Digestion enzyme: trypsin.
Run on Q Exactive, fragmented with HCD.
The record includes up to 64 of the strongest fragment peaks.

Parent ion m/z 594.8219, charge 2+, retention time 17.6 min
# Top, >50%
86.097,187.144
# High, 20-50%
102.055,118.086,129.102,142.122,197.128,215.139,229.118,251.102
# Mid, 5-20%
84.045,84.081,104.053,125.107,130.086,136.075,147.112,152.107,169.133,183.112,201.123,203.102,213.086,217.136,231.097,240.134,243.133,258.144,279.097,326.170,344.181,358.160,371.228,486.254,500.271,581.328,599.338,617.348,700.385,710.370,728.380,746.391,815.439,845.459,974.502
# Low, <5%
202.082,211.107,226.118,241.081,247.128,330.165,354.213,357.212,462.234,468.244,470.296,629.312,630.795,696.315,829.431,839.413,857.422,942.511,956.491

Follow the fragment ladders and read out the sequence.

The precursor has m/z 594.8219 and charge 2+, which gives a neutral mass of 1187.629 Da.

y series, reading in from the C-terminus, initial value water plus a proton (19.018):
y1 118.086: +99.068 = V
y2 247.128: +129.042 = E
y(n) 617.348: +370.220 = an open gap
y(n) 746.391: +129.043 = E
y(n) 845.459: +99.068 = V
y(n) 974.502: +129.043 = E
From the final y ion to the full peptide (MH+): 214.13 = a gap that could be L/I + T

b-ion ladder, read starting at the N-terminus, from a single proton (1.007):
b2 215.139: +214.132 = a gap that could be L/I + T
b3 344.181: +129.042 = E
b(n) 700.385: +356.204 = an open gap
b(n) 942.511: +242.126 = a gap that could be E + L/I, or K + N
From the last b ion to the whole peptide (MH+, less water): 228.11 = a gap that could be D + L/I, or E + V

From b 700.385, y 617.348 and the neutral mass: 128.09 = K

Combined: <214.132>EVEK<242.126>EV. These steps give only the mass of each gap.

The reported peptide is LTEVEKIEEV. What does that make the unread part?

214.132: LT, 214.132 by calculation
242.126: IE, 242.127 by calculation
Peptide mass: 1187.629 Da (calculated).

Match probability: 0.99
What each peak is: 86.097 is immonium L/I | 187.144 is a2 | 215.139 is b2 | 197.128 is b2-H2O | 229.118 is y2-H2O | 118.086 is y1 | 102.055 is immonium E | 240.134 is internal EK-H2O | 84.081 is immonium K-NH3 | 326.170 is b3-H2O | 231.097 is internal TE | 599.338 is y5-H2O | 258.144 is internal EK | 728.380 is y6-H2O | 203.102 is internal TE-CO | 746.391 is y6 | 845.459 is y7 | 617.348 is y5 | 84.045 is immonium E-H2O | 371.228 is internal EKI | 974.502 is y8 | 213.086 is internal TE-H2O | 500.271 is internal EKIE | 344.181 is b3 | 700.385 is b6 | 358.160 is y3-H2O | 243.133 is internal IE | 486.254 is internal EVEK | 470.296 is internal VEKI | 357.212 is internal VEK | 330.165 is internal TEV | 247.128 is y2 | 956.491 is y8-H2O | 942.511 is b8